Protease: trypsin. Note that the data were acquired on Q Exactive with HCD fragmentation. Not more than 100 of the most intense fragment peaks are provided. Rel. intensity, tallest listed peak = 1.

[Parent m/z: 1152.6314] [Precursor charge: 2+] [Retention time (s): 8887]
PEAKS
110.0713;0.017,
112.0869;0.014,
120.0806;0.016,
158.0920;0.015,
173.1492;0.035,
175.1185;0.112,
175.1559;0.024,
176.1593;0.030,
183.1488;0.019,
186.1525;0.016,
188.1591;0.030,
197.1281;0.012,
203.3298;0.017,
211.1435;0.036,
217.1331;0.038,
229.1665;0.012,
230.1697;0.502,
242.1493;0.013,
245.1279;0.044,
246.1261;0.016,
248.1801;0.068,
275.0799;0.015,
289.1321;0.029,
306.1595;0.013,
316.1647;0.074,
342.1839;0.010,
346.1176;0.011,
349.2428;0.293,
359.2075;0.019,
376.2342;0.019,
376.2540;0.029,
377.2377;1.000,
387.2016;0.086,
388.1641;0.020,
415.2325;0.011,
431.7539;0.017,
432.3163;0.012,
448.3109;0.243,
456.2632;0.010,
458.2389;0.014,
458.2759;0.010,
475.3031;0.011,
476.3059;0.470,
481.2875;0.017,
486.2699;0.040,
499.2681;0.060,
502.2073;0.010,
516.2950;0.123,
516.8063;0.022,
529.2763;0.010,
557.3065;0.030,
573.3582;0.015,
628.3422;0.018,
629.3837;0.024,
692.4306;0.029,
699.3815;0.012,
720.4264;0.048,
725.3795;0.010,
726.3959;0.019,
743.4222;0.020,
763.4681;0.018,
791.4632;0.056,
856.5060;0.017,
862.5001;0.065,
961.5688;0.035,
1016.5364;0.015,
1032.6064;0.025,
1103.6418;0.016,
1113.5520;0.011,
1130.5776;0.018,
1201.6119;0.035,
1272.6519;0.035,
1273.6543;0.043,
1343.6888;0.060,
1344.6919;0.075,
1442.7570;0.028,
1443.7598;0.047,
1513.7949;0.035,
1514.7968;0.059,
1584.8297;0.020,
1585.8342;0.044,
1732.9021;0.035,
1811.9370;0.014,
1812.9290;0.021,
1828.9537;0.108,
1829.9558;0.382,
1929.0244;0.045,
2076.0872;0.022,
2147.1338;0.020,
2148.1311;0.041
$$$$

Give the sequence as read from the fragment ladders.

Converting the precursor at m/z 1152.6314 (2+) to neutral mass gives 2303.248 Da.

y-ion series, C-terminus onward, starting at 19.018 (water plus a proton):
y1 175.1185: +156.1007 = R
y2 306.1595: +131.0410 = M
y4 516.2950: +210.1355 = perhaps L/I + P (order unknown)
y5 629.3837: +113.0887 = L/I
y6 743.4222: +114.0385 = N
y7 856.5060: +113.0838 = L/I
y8 1016.5364: +160.0304 = C(+57.02)
y9 1130.5776: +114.0412 = N
y10 1201.6119: +71.0343 = A
y11 1272.6519: +71.0400 = A
y12 1343.6888: +71.0369 = A
y13 1442.7570: +99.0682 = V
y14 1513.7949: +71.0379 = A
y15 1584.8297: +71.0348 = A
y17 1828.9537: +244.1240 = perhaps F + P, or L/I + M (order unknown)
Difference between MH+ and the last y ion: 475.30 = perhaps F + V, after taking off the terminal +229.16 (order unknown)

b series, N-terminal residue first, counted from a proton (1.007):
b1 377.2377: +376.2304 = F with the terminal +229.16
b2 476.3059: +99.0682 = V
b3 573.3582: +97.0523 = P
b4 720.4264: +147.0682 = F
b5 791.4632: +71.0368 = A
b6 862.5001: +71.0369 = A
b7 961.5688: +99.0687 = V
b8 1032.6064: +71.0376 = A
b9 1103.6418: +71.0354 = A

From these steps alone: (+229.16)-FVPFAAVAAANC(+57.02)LNL(210.1355 Da)MR. Each L may be isoleucine.

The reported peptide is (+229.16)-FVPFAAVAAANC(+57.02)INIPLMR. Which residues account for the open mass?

210.1355 Da is PL, whose residues add up to 210.137.
The peptide's calculated mass is 2303.249 Da.

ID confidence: confident
Identified fragments:
175.1185: y(1)+
306.1595: y(2)+
516.2950: y(4)+
629.3837: y(5)+
743.4222: y(6)+
856.5060: y(7)+
1016.5364: y(8)+
1130.5776: y(9)+
1201.6119: y(10)+
1272.6519: y(11)+
1343.6888: y(12)+
1442.7570: y(13)+
1513.7949: y(14)+
1584.8297: y(15)+
1828.9537: y(17)+
377.2377: b(1)+
476.3059: b(2)+
573.3582: b(3)+
720.4264: b(4)+
791.4632: b(5)+
862.5001: b(6)+
961.5688: b(7)+
1032.6064: b(8)+
1103.6418: b(9)+
158.0920: y(1)-NH3+
289.1321: y(2)-NH3+
499.2681: y(4)-NH3+
726.3959: y(6)-NH3+
1113.5520: y(9)-NH3+
1811.9370: y(17)-NH3+
349.2428: a(1)+
448.3109: a(2)+
692.4306: a(4)+
763.4681: a(5)+
183.1488: IP-CO internal
197.1281: VP internal
211.1435: IP internal
217.1331: PF-CO internal
242.1493: AAV internal
245.1279: PF internal
275.0799: NC(+57.02) internal
316.1647: PFA internal
342.1839: PLM internal
346.1176: ANC(+57.02) internal
387.2016: PFAA internal
388.1641: NC(+57.02)I internal
415.2325: VPFA internal
486.2699: PFAAV internal
502.2073: NC(+57.02)IN internal
557.3065: PFAAVA internal
112.0869: imm R-NH3
120.0806: imm F
230.1697: intact tag
1273.6543: y(11)+ isotope
1344.6919: y(12)+ isotope
1443.7598: y(13)+ isotope
1514.7968: y(14)+ isotope
1812.9290: y(17)-NH3+ isotope